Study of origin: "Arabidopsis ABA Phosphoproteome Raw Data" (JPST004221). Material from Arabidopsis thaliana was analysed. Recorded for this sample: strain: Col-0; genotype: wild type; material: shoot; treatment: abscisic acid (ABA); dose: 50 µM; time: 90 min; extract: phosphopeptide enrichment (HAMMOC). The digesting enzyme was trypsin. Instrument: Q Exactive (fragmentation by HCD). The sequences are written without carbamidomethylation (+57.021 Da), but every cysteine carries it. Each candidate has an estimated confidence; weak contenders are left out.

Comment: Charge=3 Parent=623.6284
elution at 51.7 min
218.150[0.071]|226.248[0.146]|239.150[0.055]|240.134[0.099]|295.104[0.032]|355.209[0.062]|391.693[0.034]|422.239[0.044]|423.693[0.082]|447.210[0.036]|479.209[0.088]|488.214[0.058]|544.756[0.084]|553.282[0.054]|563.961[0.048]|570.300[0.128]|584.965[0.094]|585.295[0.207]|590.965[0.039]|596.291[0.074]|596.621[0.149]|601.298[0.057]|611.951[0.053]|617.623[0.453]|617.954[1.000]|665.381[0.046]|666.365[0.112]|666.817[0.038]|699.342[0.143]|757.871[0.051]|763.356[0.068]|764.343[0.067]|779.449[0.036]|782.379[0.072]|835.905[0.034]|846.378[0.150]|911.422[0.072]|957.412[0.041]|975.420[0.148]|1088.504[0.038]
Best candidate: QKS[Phospho]LMLLEM[Oxidation]ESQHAK (confident)
Modified residues: phosphorylation on S3 and oxidation on M9 | Chemical formula: C75H130N21O28PS2 | Error: +3.2 ppm | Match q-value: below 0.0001 | Order not fixed by the main ion series: Q1-L4, S11-Q12, A14-K15
Interpreted peaks:
218.150[0.071] = y2|226.248[0.146] = n/a|239.150[0.055] = b2-H2O|240.134[0.099] = b2-NH3|295.104[0.032] = n/a|355.209[0.062] = y3|391.693[0.034] = y7-CH4SO^2+|422.239[0.044] = n/a|423.693[0.082] = y7^2+|447.210[0.036] = n/a|479.209[0.088] = y8-H2O^2+|488.214[0.058] = y8^2+|544.756[0.084] = y9^2+|553.282[0.054] = n/a|563.961[0.048] = n/a|570.300[0.128] = y5|584.965[0.094] = n/a|585.295[0.207] = n/a|590.965[0.039] = parent-H3PO4^3+|596.291[0.074] = n/a|596.621[0.149] = n/a|601.298[0.057] = y10^2+|611.951[0.053] = n/a|617.623[0.453] = parent-H2O^3+|617.954[1.000] = parent-NH3^3+|665.381[0.046] = n/a|666.365[0.112] = n/a|666.817[0.038] = y11^2+|699.342[0.143] = y6|757.871[0.051] = y13-H3PO4^2+|763.356[0.068] = b6-H2O|764.343[0.067] = b6-NH3|779.449[0.036] = n/a|782.379[0.072] = y7-CH4SO|835.905[0.034] = n/a|846.378[0.150] = y7|911.422[0.072] = y8-CH4SO|957.412[0.041] = y8-H2O|975.420[0.148] = y8|1088.504[0.038] = y9